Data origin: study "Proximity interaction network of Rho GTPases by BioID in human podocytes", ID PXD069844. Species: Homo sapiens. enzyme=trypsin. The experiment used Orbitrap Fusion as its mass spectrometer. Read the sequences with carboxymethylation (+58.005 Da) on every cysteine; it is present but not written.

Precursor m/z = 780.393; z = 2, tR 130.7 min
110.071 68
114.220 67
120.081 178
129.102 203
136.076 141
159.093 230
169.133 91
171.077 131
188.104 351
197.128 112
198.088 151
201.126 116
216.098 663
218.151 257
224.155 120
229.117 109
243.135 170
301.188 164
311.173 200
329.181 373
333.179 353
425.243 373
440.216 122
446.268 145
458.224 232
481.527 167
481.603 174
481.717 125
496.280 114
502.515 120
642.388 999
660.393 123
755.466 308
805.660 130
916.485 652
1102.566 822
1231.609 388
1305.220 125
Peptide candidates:
#1 NTLEWCLPVIDAK [99%]
Share of listed intensity explained: 82%
Backbone bonds with an ion: 9 of 12
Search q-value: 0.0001
Measured neutral mass: 1558.771 Da
Ions assigned:
y1-H2O 129.102
W immonium 159.093
int. PV-CO 169.133
a2 188.104
int. PV 197.128
b2-H2O 198.088
y2-NH3 201.126
b2 216.098
y2 218.151
int. ID 229.117
int. LE 243.135
a3 301.188
b3-H2O 311.173
b3 329.181
y3 333.179
int. PVID 425.243
b4-H2O 440.216
y4 446.268
b4 458.224
int. PVIDA 496.280
y6 642.388
y7 755.466
y8 916.485
y9 1102.566
y10 1231.609